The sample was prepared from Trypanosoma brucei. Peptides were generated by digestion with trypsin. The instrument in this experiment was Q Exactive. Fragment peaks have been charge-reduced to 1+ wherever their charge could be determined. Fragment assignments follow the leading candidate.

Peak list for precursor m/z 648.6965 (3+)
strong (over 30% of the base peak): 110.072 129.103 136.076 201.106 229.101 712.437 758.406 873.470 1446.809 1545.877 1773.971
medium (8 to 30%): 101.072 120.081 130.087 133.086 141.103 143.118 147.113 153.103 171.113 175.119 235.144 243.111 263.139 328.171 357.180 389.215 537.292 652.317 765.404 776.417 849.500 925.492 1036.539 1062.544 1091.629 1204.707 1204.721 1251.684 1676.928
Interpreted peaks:
101.072,imm(Q)
110.072,imm(H)
129.103,y1-H2O
130.087,y1-NH3
143.118,a2
147.113,y1
153.103,b2-H2O
171.113,b2
201.106,internal PM-CO
229.101,internal PM
243.111,internal NQ
328.171,internal PMV
389.215,y3
712.437,y6
849.500,y7
1091.629,y9
1204.707,y10
1446.809,y12
1545.877,y13
1676.928,y14
1773.971,y15
Peptide: VAPMVNQIELHPLLNQK [confident, 99%]
Precursor error: +0.7 ppm
Share of listed intensity explained: 61%
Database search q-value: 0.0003
Protein: 9,11-endoperoxide prostaglandin H2 reductase (Q9GV41)
Residues: 155-171
Organism: Trypanosoma brucei